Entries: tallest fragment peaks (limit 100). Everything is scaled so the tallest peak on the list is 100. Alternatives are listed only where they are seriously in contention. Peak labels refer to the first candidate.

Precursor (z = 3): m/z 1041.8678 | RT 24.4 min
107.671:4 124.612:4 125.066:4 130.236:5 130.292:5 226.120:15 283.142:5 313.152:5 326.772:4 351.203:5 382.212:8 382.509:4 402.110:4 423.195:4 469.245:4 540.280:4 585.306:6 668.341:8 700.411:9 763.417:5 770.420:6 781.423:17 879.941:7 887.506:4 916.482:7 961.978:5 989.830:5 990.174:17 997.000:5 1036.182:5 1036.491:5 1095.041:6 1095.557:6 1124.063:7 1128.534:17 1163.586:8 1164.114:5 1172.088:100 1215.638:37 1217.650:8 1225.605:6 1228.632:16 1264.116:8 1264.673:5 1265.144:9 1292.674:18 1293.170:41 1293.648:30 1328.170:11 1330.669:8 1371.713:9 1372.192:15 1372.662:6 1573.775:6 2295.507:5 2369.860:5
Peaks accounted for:
| m/z | ion |
|---|---|
| 1172.088 | y_24²⁺ |
| 1293.170 | y_27²⁺+i |
| 1215.638 | y_12 |
| 1292.674 | y_27²⁺ |
| 781.423 | b_9 |
| 1228.632 | y_25²⁺ |
| 226.120 | int PQ |
| 1328.170 | y_28²⁺ |
| 1371.713 | y_29²⁺ |
| 700.411 | y_7 |
| 1163.586 | y_24-NH3²⁺ |
| 1330.669 | y_13 |
| 382.212 | b_4 |
| 668.341 | b_8 |
| 879.941 | y_18²⁺ |
| 916.482 | y_9 |
| 1095.557 | b_24-H2O²⁺ |
| 1573.775 | y_16 |
| 585.306 | int PGPVAY |
| 1095.041 | y_22²⁺ |
| 1036.182 | p-NH3³⁺ |
| 763.417 | b_9-H2O |
| 283.142 | int GPQ |
| 997.000 | y_20²⁺ |
| 351.203 | int PGPV |
| 313.152 | int PQS |
| 469.245 | b_5 |
| 540.280 | b_6 |
Suggested sequence: VGPQSAGALPGPVAYGKGGEDPTTTDANLVAGR
Confidence: highly likely
Mods: none; Formula: C134H215N39O47; Calculated mass: 3122.5633 Da; Mass error: +5.9 ppm; Matched intensity: 65%; Cleavages seen: 13 of 32; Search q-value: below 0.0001; Protein: Hydantoin utilization protein A (DEACI_1481, A0A8S0W2N5); Residues: 343-375; Organism: Acididesulfobacillus acetoxydans; Neutral mass: 3122.582 Da; Order not shown by the fragments: V1-Q4, G7-A8, P10-G11, P12-V13, A14-Y15, G16-K17, G18-E20, P22-T24, T25-D26, A27-R33

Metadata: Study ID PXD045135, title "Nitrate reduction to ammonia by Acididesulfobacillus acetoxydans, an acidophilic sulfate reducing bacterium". The origin of the sample is Acididesulfobacillus acetoxydans. Sample details: strain: DSM 29876; material: cells; medium: anoxic basal medium with glycerol and yeast extract; time: mid-exponential phase; treatment: nitrate as electron acceptor (20 mM nitrate). Digestion: trypsin. Data were collected with HCD fragmentation on Orbitrap Exploris 480.